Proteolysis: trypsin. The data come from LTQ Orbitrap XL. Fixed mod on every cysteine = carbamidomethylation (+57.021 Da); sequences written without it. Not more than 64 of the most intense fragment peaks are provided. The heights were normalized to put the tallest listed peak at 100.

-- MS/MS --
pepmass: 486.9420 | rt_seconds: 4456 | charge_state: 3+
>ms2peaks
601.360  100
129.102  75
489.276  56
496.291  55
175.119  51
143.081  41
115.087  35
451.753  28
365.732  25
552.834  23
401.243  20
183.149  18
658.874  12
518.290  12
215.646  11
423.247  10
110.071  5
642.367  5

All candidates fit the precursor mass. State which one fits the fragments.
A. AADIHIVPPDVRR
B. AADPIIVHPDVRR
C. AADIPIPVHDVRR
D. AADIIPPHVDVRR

B, i.e. AADPIIVHPDVRR.

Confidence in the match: near certain, 99%
Fragment assignments: imm(H) 110.071; a2+ 115.087; b2+ 143.081; y1+ 175.119; y3++ 215.646; y10+++ 401.243; y8++ 496.291; y9++ 552.834; y10++ 601.360; y5+ 642.367; y11++ 658.874